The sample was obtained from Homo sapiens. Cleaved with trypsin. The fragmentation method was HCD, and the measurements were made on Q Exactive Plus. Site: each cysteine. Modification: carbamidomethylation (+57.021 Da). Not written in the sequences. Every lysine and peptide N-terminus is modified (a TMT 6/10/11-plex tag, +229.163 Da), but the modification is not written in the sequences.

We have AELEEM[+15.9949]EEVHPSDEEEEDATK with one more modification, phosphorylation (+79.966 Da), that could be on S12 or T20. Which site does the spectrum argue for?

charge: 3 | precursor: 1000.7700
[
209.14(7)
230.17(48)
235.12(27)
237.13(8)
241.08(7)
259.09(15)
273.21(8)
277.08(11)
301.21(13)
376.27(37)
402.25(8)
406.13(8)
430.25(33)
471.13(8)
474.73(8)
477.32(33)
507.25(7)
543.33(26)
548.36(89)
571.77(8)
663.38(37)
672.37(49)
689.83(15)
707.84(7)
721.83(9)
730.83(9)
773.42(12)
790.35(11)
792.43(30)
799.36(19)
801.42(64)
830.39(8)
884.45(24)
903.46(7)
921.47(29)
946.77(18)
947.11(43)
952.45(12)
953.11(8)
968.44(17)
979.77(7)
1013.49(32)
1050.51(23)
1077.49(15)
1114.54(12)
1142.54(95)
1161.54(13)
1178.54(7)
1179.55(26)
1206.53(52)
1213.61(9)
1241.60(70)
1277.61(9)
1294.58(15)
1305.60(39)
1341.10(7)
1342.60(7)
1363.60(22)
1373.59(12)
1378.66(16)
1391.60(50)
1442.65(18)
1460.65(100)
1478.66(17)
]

Judged by y2 at 477.32, y3 at 548.36 and y4 at 663.38, the fit is to S12 and not to T20. The modification is assigned to S12: AELEEM[+15.9949]EEVHPS[+79.9663]DEEEEDATK.

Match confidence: confident, 99%
Explained peaks:
ion	m/z
y1	376.27
y2	477.32
y3	548.36
y4	663.38
y5	792.43
y6	921.47
y7	1050.51
y8	1179.55
y9	1294.58
b1	301.21
b2	430.25
b3	543.33
b4	672.37
b5	801.42
b7	1077.49
b8	1206.53
b9	1305.60
b10	1442.65
b10(2+)	721.83
y6-18	903.46
y8-18	1161.54
y10-98	1363.60
y11-98	1460.65
y11-98(2+)	730.83
y12-98(2+)	799.36
b6-64	884.45
b7-64	1013.49
b8-64	1142.54
b9-64	1241.60
b10-64	1378.66
a1	273.21
a2	402.25
a5	773.42
a8	1178.54
a9	1277.61
int(VH-28)	209.14
int(HP)	235.12
int(VH)	237.13
int(EE-18)	241.08
int(EE)	259.09
int(EM[+15.9949])	277.08
int(EEM[+15.9949])	406.13
cleaved tag	230.17